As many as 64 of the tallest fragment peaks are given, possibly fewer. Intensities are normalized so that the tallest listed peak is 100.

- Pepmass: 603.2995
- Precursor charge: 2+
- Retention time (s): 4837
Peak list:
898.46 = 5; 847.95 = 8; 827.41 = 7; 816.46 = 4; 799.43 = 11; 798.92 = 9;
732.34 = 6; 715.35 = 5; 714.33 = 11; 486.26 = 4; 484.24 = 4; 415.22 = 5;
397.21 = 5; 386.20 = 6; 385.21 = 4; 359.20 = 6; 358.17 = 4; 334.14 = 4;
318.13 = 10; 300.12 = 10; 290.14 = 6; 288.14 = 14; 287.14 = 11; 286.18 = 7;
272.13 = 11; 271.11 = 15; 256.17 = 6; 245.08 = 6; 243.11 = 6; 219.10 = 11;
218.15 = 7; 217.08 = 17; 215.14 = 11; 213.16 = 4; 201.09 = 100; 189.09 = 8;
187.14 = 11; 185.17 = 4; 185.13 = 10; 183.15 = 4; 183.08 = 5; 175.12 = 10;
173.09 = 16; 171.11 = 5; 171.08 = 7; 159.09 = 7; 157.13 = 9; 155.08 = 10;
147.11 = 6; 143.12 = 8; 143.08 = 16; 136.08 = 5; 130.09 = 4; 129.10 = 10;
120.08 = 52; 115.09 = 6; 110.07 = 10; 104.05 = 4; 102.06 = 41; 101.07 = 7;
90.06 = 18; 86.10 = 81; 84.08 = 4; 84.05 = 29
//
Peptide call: TDTLAETLAAEA
How sure: 0.99
Could also be: none
PTMs: none
Error: +1.8 ppm
Backbone bonds with an ion: 6 of 11
Protein's organism: Paracoccus denitrificans
Measured neutral mass: 1204.584 Da
Order taken from the database: T1-D2, L4-T7, L8-A9
Fragment annotation:
E-H2O immonium 84.05
L/I immonium 86.10
y1+ 90.06
E immonium 102.06
a2+ 189.09
y2-H2O+ 201.09
b2+ 217.08
y2+ 219.10
internal-LAA 256.17
y3-H2O+ 272.13
internal-TLA 286.18
y3+ 290.14
b3-H2O+ 300.12
b3+ 318.13
internal-LAAE 385.21
internal-TLAE 415.22
b5-H2O+ 484.24
b7-H2O+ 714.33
b7+ 732.34
b8-H2O+ 827.41
b9-H2O+ 898.46

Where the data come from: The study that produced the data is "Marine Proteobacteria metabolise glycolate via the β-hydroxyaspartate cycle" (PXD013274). Species: Paracoccus denitrificans PD1222. Sample details: strain: PD1222; material: cells; time: mid-exponential phase; extract: SDS lysate, tryptic peptides (SP3). Cleaved with trypsin. Recorded on Q Exactive.